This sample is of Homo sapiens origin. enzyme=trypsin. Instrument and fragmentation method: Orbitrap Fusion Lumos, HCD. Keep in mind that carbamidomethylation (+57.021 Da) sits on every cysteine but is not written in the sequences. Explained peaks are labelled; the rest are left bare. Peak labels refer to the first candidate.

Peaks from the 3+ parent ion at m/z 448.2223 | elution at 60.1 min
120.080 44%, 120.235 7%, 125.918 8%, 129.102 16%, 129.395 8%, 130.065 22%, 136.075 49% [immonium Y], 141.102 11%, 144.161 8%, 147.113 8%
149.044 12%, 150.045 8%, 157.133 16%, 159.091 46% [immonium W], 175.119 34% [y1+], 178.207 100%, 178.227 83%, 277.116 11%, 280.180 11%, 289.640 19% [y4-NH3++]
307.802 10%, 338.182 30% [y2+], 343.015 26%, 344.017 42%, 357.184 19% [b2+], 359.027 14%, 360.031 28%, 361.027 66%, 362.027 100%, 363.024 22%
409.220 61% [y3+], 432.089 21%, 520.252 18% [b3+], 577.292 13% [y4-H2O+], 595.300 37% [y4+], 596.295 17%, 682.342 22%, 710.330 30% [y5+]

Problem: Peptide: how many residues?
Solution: Residues: 9.

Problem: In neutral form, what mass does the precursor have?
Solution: 1341.645 Da, the result of (m/z minus 1.00728) times 3.

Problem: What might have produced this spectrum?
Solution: NK[GG]YLDWAYR
How sure: almost certain

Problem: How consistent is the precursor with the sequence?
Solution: Calc. m/z 448.2228, error -1.1 ppm.

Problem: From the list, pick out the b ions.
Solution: b2 and b3.

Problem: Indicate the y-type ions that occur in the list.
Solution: y1, y2, y3, y4 and y5.